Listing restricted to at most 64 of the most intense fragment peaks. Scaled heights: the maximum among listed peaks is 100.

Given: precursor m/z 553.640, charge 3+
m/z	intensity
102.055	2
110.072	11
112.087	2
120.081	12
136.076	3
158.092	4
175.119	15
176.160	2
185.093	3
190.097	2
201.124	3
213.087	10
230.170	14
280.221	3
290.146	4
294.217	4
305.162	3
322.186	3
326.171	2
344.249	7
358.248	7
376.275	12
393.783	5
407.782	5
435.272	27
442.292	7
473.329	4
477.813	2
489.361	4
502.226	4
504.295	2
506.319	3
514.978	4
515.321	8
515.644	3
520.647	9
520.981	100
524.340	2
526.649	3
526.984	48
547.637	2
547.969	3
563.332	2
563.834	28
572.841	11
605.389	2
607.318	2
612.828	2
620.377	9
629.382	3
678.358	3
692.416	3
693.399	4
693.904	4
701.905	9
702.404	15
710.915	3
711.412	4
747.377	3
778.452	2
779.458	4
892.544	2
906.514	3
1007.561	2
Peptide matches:
1) (tmt)-K(tmt)QVS(ph)AGDLFR, 0.99
Molecular formula: C65[13C]8H122N17[15N]2O22P
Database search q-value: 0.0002
Protein: Epiplakin (Eppk1, Q8R0W0)
Fragment ions:
175.12	y1 +R
322.19	y2 +F
435.27	y3 +L
607.32	y5 +GD
678.36	y6 +A
294.22	b1++ +(tmt)-K(tmt)
358.25	b2++ +Q
407.78	b3++ +V
612.83	b7++
158.09	y1-NH3
305.16	y2-NH3
747.38	y7-H3PO4
442.29	b4-H3PO4++
477.81	b5-H3PO4++
506.32	b6-H3PO4++
563.83	b7-H3PO4++
620.38	b8-H3PO4++
693.90	b9-H3PO4++
520.98	parent-H3PO4+++
547.64	parent-H2O+++
547.97	parent-NH3+++
112.09	Imm-R-NH3
120.08	Imm-F
230.17	whole tag

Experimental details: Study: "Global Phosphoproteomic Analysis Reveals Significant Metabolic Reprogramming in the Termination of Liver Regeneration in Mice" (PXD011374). The specimen is from Mus musculus. Experimental condition: material: liver; extract: phosphopeptides (IMAC enrichment). Digestion enzyme: trypsin. The peptide ions were fragmented by HCD; the mass spectrometer was Q Exactive Plus.